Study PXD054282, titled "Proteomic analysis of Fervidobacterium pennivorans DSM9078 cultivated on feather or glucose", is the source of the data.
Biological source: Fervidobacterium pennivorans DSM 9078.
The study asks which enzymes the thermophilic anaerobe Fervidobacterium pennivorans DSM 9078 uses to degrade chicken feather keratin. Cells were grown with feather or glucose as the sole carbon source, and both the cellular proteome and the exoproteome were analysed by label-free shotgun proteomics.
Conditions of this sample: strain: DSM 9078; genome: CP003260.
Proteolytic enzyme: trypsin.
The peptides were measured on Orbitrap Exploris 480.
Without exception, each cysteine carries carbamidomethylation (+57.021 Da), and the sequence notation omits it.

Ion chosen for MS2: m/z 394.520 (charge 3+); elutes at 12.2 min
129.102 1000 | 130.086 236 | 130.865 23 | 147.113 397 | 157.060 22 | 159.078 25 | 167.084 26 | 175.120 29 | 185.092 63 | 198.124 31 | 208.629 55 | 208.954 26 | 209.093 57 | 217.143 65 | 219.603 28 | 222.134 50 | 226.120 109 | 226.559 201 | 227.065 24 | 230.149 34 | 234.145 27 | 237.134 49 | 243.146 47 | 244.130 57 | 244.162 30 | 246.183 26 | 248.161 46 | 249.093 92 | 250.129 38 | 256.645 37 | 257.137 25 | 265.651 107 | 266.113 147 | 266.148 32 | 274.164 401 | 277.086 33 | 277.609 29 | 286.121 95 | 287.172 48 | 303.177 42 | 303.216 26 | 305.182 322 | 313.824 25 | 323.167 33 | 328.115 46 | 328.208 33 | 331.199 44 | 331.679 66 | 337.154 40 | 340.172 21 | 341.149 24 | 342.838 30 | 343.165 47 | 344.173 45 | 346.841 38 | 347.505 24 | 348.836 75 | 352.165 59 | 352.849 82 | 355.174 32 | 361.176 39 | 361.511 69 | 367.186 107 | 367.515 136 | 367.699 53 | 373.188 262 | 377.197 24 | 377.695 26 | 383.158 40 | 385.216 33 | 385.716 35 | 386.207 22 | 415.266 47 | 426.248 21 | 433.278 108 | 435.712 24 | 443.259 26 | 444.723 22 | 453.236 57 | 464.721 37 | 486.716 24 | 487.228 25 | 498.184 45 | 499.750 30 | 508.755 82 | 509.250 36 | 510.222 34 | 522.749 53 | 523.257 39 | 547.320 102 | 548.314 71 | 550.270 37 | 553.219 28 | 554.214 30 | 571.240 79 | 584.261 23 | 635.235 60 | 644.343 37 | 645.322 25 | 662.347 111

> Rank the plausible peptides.
M[+15.9949]EDKN[+0.9840]NKGTK
How sure: 0.95
Also possible: -

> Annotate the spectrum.
129.102 y1-H2O, 130.086 y1-NH3, 147.113 y1, 208.629 y4-NH3++, 217.143 y4++, 230.149 y2-H2O, 248.161 y2, 249.093 a2, 265.651 y5-NH3++, 274.164 y5++, 277.086 b2, 287.172 y3-H2O, 305.182 y3, 323.167 y6-NH3++, 328.115 b3-CH4SO, 331.679 y6++, 373.188 precursor-CH4SO+++, 415.266 y4-H2O, 433.278 y4, 444.723 y8-NH3++, 453.236 y8++, 508.755 y9-H2O++, 509.250 y9-NH3++, 547.320 y5, 571.240 b5-CH4SO, 635.235 b5, 644.343 y6-H2O, 645.322 y6-NH3, 662.347 y6

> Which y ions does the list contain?
y1, y2, y3, y4, y5, y6 and y8.

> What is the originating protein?
Biotin transporter (Ferpe_0887, H9UBV6), residues 1 to 10.